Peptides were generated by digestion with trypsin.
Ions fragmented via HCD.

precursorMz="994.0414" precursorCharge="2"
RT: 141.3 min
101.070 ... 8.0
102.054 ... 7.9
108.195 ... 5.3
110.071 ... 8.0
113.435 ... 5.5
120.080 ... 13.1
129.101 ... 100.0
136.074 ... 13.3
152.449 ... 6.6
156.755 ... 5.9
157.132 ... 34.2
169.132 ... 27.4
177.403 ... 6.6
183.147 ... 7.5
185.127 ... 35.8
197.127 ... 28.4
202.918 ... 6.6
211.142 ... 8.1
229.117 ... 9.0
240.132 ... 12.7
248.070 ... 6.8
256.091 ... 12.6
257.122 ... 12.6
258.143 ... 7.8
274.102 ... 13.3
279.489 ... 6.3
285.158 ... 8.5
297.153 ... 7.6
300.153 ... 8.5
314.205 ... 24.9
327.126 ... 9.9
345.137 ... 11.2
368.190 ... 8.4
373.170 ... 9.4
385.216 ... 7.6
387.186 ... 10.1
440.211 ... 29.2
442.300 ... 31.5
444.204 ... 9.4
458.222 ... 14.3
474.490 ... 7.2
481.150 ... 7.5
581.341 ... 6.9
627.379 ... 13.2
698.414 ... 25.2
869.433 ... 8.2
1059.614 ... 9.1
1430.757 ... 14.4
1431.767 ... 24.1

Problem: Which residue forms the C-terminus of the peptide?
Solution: Valine [V].

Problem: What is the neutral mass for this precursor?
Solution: That works out to 1986.068 Da: (m/z − 1.00728) × 2.

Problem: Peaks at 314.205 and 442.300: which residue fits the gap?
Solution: The interval measures 128.095 and matches lysine (K), residue mass 128.095.

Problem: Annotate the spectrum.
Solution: 314.21 = y3 | 442.30 = y4 | 627.38 = y6 | 698.41 = y7 | 1059.61 = y10 | 185.13 = b2 | 300.15 = b3 | 387.19 = b4 | 458.22 = b5 | 440.21 = b5-H2O | 157.13 = a2 | 240.13 = int. SAV-H2O | 256.09 = int. DSA-H2O | 257.12 = int. AGQ | 258.14 = int. SAV | 274.10 = int. DSA | 373.17 = int. DSAV | 385.22 = int. AGQK | 101.07 = Q immonium | 102.05 = E immonium | 120.08 = F immonium

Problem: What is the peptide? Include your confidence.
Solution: AIDSAVEELTFIAGQKPVV (0.99)